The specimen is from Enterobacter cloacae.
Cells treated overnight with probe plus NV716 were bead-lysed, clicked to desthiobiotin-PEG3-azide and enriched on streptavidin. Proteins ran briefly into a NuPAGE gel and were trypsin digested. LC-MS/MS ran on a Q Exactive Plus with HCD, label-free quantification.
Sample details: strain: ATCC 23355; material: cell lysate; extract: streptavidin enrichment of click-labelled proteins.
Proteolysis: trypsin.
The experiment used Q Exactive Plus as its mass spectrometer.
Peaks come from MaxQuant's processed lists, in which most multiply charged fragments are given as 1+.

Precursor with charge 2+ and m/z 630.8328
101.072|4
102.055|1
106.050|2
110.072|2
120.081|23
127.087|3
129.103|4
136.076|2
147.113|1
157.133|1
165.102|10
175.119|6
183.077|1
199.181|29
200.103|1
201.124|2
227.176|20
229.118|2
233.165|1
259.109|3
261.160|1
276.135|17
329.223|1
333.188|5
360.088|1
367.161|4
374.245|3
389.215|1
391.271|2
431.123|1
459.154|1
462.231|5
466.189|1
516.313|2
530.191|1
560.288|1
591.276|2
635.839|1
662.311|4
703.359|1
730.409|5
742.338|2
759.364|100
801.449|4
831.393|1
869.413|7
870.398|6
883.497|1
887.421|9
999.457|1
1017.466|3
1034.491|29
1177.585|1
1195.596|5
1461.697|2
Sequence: LIFQPAEEGTR, 50%; alternatively IIFQPAEEGTR, 50%
I/L variants: identical fragment masses.
Precursor neutral mass: 1259.651 Da
Annotated peaks under the best match:
101.072 imm(Q)
102.055 imm(E)
120.081 imm(F)
175.119 y1
199.181 a2
227.176 b2
233.165 IF-28 internal
261.160 IF internal
276.135 FQ internal
333.188 y3
374.245 b3
462.231 y4
591.276 y5
662.311 y6
742.338 y7-17
759.364 y7
869.413 y8-18
870.398 y8-17
887.421 y8
1017.466 y9-17
1034.491 y9